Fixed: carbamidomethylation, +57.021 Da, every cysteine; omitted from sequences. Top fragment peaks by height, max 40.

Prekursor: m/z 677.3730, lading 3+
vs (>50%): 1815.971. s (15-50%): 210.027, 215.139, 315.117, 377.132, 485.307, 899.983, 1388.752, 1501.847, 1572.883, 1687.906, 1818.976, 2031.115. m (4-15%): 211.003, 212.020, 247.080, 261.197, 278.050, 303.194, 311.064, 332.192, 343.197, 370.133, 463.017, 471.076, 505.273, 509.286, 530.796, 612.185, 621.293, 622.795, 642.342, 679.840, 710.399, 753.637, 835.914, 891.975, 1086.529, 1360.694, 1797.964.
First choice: TIQDALSSGSTPKELLEIK
Estimated confidence: 90%
Mods: none
Calculated monoisotopic mass: 2029.0943 Da
Error: +1.4 ppm
Intensity explained: 46%
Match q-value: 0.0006
Source protein: Small ribosomal subunit protein uS17m (MRPS17, Q03246)
Location: 130-148
Species: Saccharomyces cerevisiae
Neutral mass: 2029.097 Da
Assignments: 485.31 [y8²⁺], 1388.75 [y13], 1501.85 [y14], 1572.88 [y15], 1687.91 [y16], 1815.97 [y17], 215.14 [b2], 343.20 [b3], 642.34 [b6], 1797.96 [y17-H2O], 899.98 [y17-NH3²⁺]

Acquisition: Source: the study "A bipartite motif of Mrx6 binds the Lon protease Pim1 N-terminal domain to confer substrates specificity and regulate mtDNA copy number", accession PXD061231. The sample under study is from Saccharomyces cerevisiae. Recorded for this sample: material: mitochondria. Digested with trypsin. Measured on impact II. Note that fragments of known charge are reported as if singly charged.